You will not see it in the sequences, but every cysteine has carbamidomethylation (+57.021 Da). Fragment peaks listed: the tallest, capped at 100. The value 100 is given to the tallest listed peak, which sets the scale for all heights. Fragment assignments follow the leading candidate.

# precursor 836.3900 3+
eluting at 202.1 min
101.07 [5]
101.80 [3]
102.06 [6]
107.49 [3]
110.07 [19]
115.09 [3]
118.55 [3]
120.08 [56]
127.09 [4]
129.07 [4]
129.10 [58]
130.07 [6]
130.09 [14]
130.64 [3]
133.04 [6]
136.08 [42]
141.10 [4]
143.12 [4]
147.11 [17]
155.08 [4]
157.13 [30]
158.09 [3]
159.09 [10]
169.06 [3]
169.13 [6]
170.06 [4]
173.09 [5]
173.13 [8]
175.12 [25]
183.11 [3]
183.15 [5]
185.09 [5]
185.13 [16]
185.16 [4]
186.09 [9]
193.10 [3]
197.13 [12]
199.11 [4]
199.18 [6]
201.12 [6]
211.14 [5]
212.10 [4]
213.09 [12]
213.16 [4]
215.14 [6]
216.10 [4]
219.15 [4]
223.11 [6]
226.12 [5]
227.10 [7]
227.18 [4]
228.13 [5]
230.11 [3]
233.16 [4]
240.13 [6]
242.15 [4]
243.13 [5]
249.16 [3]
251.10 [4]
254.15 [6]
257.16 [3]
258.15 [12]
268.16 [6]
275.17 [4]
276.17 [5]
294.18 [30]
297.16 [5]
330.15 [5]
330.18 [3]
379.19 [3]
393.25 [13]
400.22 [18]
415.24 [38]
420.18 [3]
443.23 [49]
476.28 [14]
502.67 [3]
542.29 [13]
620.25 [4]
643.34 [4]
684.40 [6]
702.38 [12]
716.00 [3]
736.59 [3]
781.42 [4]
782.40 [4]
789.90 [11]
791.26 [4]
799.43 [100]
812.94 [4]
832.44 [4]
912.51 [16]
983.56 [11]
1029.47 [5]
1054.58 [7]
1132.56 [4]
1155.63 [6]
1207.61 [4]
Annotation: 102.06 imm(E), 120.08 imm(F), 133.04 imm(C(cam)), 158.09 a2, 169.06 b2-NH3, 175.12 y1, 186.09 b2, 276.17 y2, 400.22 y7 2+, 476.28 y4, 702.38 y6, 781.42 y7-H2O, 782.40 y7-NH3, 791.26 b7, 799.43 y7, 912.51 y8, 983.56 y9, 1054.58 y10, 1155.63 y11
Rank 1: ANCSDNEFTQ[Deamidated]ALTAAIPPESLTR (confidence 60%); or ANCSDNEFTQALTAAIPPESLTR at M+1 (confidence 20%); or ANCSDN[Deamidated]EFTQALTAAIPPESLTR (confidence 5%)
Source protein: MICOS complex subunit MIC60 (IMMT, Q16891)
Protein positions: 601-623
Protein's organism: Homo sapiens
Observed mass: 2506.148 Da

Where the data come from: Sampled organism(s): Homo sapiens. Conditions of this sample: material: fibroblast cells; treatment: interleukin 1-beta; extract: nuclear protein fraction; method: data-dependent LC-MS/MS, Q Exactive, label-free. Protease used: trypsin. Peptide fragmentation: HCD.